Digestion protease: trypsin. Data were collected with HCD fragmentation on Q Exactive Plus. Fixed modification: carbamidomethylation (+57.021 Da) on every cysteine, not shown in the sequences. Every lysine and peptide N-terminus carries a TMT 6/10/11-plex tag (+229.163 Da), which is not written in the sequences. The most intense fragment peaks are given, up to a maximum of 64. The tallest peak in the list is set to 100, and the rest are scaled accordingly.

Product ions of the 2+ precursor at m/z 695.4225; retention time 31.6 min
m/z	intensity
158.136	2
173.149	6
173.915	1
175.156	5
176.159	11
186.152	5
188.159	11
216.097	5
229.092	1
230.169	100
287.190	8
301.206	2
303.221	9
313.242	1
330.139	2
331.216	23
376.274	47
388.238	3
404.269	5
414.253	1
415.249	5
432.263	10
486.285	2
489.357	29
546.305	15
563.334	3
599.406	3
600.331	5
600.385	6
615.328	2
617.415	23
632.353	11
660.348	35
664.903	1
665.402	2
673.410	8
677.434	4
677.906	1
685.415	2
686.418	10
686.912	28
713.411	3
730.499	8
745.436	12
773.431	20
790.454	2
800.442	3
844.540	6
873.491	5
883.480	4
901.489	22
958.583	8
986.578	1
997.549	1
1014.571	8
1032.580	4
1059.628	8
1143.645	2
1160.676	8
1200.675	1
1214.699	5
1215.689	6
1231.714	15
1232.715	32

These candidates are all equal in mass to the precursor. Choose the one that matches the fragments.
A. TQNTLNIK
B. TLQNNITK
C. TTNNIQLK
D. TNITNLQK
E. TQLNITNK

C, which is TTNNIQLK. The b and y ions that match come to 6 for A, 5 for B, 14 for C, 6 for D and 4 for E.

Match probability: 0.99
Annotated peaks:
- 230.17: intact tag
- 376.27: y1
- 660.35: b4
- 489.36: y2
- 686.91: parent-NH3++
- 617.42: y3
- 331.22: b1
- 901.49: b6
- 773.43: b5
- 546.31: b3
- 745.44: a5
- 632.35: a4
- 432.26: b2
- 686.42: parent-H2O++
- 303.22: a1
- 1059.63: y7
- 730.50: y4
- 1014.57: b7
- 958.58: y6
- 600.39: y3-NH3
- 844.54: y5
- 216.10: internal TN
- 404.27: a2
- 873.49: a6
- 883.48: b6-H2O
- 599.41: y3-H2O
- 330.14: internal TNN
- 997.55: b7-NH3
- 414.25: b2-H2O
- 229.09: internal NN
- 986.58: a7